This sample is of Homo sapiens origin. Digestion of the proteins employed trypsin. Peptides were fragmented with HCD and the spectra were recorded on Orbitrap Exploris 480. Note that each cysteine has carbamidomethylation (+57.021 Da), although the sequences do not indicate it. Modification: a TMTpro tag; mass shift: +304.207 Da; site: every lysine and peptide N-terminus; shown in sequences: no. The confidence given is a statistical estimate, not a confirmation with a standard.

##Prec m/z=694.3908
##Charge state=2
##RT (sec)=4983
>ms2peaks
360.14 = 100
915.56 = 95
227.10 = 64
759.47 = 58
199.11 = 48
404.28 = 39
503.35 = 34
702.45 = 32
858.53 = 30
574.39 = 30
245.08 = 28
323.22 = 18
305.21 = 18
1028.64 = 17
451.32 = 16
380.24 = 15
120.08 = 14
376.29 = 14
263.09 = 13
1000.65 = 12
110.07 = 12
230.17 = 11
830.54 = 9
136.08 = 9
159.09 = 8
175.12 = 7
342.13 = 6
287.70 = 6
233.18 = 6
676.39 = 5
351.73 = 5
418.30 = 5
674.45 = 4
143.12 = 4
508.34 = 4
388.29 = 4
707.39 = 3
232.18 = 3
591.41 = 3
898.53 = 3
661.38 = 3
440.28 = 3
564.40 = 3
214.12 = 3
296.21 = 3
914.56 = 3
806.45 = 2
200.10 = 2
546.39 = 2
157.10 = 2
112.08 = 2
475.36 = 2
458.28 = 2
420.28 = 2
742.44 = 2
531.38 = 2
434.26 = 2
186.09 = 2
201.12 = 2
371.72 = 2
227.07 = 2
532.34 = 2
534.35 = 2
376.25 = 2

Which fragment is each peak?
263.09  y2
360.14  y3
404.28  b1
503.35  b2
574.39  b3
702.45  b4
759.47  b5
858.53  b6
915.56  b7
1028.64  b8
245.08  y2-H2O
342.13  y3-H2O
742.44  b5-NH3
898.53  b7-NH3
376.29  a1
475.36  a2
546.39  a3
674.45  a4
830.54  a6
1000.65  a8
157.10  int GV
186.09  int QG
199.11  int PE-CO
200.10  int AQ
214.12  int GVG
227.10  int PE
305.21  cleaved tag

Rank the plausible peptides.
1) VVAQGVGIPED | very high

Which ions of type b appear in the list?
b1, b2, b3, b4, b5, b6, b7 and b8.

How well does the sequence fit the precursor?
Calculation gives m/z 694.3912, hence an error of -0.6 ppm.

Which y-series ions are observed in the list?
y2 and y3.

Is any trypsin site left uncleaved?
No missed sites.